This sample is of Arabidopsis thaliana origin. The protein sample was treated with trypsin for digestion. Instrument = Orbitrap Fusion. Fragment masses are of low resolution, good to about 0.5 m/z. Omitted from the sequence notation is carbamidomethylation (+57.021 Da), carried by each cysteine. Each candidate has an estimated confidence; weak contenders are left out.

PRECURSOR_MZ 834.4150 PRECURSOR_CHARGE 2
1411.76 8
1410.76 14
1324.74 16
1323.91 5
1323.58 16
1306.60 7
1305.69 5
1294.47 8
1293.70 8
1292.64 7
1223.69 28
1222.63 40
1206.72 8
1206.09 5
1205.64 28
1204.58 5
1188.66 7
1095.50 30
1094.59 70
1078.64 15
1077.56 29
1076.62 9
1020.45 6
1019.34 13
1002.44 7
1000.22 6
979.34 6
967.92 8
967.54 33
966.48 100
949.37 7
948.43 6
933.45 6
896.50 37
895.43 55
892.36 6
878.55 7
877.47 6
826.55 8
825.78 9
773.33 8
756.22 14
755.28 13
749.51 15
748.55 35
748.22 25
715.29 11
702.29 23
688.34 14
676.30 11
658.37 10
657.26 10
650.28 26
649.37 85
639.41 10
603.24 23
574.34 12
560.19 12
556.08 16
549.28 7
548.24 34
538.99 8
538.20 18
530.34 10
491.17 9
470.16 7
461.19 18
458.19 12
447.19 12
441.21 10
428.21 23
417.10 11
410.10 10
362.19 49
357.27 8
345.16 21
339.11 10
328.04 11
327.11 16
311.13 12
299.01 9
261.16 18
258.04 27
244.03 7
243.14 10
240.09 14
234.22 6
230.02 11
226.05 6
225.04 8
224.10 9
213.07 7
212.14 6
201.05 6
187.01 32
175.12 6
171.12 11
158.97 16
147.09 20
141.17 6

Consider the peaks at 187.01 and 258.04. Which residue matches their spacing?
The gap equals 71.03 and corresponds to alanine (A), which has a residue mass of 71.04.

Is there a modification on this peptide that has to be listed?
No modification to report.

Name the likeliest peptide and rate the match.
ADASTQQAFVTSVTNK, probability 99%

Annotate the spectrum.
147.09 y1+ | 261.16 y2+ | 362.19 y3+ | 461.19 y4+ | 548.24 y5+ | 649.37 y6+ | 748.55 y7+ | 895.43 y8+ | 966.48 y9+ | 1094.59 y10+ | 1222.63 y11+ | 1323.58 y12+ | 1410.76 y13+ | 187.01 b2+ | 258.04 b3+ | 345.16 b4+ | 574.34 b6+ | 702.29 b7+ | 773.33 b8+ | 1019.34 b10+ | 243.14 y2-H2O+ | 877.47 y8-H2O+ | 878.55 y8-NH3+ | 948.43 y9-H2O+ | 1077.56 y10-NH3+ | 1204.58 y11-H2O+ | 1205.64 y11-NH3+ | 1305.69 y12-H2O+ | 240.09 b3-H2O+ | 327.11 b4-H2O+ | 428.21 b5-H2O+ | 755.28 b8-H2O+ | 756.22 b8-NH3+ | 1002.44 b10-NH3+ | 158.97 a2+ | 230.02 a3+ | 892.36 a9+ | 549.28 y5+ isotope | 650.28 y6+ isotope | 749.51 y7+ isotope | 896.50 y8+ isotope | 967.54 y9+ isotope | 1020.45 b10+ isotope | 1078.64 y10-NH3+ isotope | 1095.50 y10+ isotope | 1223.69 y11+ isotope | 1411.76 y13+ isotope

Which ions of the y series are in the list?
y1, y2, y3, y4, y5, y6, y7, y8, y9, y10, y11, y12 and y13.